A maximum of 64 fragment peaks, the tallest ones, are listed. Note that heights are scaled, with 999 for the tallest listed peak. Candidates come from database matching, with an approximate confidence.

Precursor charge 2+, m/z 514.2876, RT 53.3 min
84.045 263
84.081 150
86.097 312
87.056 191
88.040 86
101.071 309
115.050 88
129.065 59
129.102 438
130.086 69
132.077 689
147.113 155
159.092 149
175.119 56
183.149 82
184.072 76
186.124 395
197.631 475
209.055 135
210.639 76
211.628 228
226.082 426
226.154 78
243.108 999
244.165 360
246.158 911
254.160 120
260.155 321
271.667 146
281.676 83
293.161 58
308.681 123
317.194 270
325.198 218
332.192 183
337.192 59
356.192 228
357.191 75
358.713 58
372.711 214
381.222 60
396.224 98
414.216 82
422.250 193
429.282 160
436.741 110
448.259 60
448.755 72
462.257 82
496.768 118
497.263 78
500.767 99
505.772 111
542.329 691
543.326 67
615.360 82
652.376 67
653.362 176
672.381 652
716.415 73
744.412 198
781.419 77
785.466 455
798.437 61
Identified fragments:
- 147.113: y1
- 244.165: y2
- 429.282: y4
- 615.360: y5
- 672.381: y6
- 785.466: y7
- 243.108: b2
- 356.192: b3
- 129.102: y1-H2O
- 130.086: y1-NH3
- 226.154: y2-H2O
- 448.755: y8-NH3^2+
- 226.082: b2-NH3
- 87.056: a1
- 505.772: precursor-NH3^2+
- 357.191: int IGW
- 414.216: int IGWG
- 84.045: Imm-Q-NH3
- 84.081: Imm-K-NH3
- 86.097: Imm-L/I
- 101.071: Imm-Q
- 159.092: Imm-W
Sequences that fit: {"NQIGWGKPK": "secure"}
PTMs: none
Elemental formula: C47H74N14O12
Calculated mass: 1026.5611 Da
Precursor mass error: -0.4 ppm
Looks chimeric with: APRPPPQQQPLGQK (3+), giving b3 325.198, y3 332.192, b4 422.250, y5 542.329, b7 744.412

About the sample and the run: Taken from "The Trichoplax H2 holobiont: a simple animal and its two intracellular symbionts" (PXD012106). The sample derives from Trichoplax sp. H2. Experimental condition: material: whole animals. Peptides were produced with trypsin as the protease. Fragment spectra were generated by HCD and measured on Q Exactive.